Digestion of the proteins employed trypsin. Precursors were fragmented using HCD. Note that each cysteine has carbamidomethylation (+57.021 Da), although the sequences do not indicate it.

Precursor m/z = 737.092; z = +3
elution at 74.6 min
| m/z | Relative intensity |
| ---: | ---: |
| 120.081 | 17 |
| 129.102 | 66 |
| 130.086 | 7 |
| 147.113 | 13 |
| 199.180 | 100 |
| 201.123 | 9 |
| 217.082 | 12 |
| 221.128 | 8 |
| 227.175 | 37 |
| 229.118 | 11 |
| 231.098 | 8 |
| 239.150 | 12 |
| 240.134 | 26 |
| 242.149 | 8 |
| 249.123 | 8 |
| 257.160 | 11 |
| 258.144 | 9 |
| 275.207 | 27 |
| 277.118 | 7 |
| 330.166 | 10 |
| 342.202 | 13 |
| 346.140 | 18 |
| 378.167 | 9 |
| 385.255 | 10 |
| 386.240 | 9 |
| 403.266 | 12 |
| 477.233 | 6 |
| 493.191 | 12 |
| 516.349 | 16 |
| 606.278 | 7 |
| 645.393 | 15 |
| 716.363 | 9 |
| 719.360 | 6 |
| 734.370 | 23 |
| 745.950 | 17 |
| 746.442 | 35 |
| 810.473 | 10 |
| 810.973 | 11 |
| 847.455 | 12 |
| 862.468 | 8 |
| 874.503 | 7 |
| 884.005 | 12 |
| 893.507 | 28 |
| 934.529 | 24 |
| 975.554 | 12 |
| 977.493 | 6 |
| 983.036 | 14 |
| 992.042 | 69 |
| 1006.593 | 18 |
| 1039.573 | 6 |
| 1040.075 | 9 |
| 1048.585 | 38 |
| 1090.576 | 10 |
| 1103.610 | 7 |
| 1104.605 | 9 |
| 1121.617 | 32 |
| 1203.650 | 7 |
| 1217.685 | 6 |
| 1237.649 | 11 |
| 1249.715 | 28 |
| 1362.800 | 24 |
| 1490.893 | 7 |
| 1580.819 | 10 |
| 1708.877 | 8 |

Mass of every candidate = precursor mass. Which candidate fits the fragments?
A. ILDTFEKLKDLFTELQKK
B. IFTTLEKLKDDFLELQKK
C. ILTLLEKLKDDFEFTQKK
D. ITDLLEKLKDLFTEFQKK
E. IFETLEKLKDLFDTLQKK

Option A. For the b and y ions, the match counts are 23 for A, 7 for B, 6 for C, 6 for D and 7 for E.

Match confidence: 0.99
Fragment assignments:
120.081	F immonium
129.102	y1-H2O
130.086	y1-NH3
147.113	y1
199.180	a2
201.123	internal LD-CO
217.082	internal DT
221.128	internal TF-CO
227.175	b2
229.118	internal LD
231.098	internal TE
240.134	internal EK-H2O
242.149	internal LQ
249.123	internal TF
257.160	internal QK
258.144	internal EK
275.207	y2
277.118	internal FE
330.166	internal LDT
342.202	b3
378.167	internal TFE
385.255	y3-H2O
386.240	y3-NH3
403.266	y3
477.233	internal LDTF
493.191	internal DTFE
516.349	y4
645.393	y5
719.360	b6
745.950	y12++
746.442	y6
810.473	y13++
810.973	y13++ isotope
847.455	b7
884.005	y14++
893.507	y7
934.529	y15++
983.036	y16-H2O++
992.042	y16++
1006.593	y8
1039.573	y17-H2O++
1040.075	y17-NH3++
1048.585	y17++
1103.610	y9-H2O
1104.605	y9-H2O isotope
1121.617	y9
1203.650	b10
1249.715	y10
1362.800	y11
1490.893	y12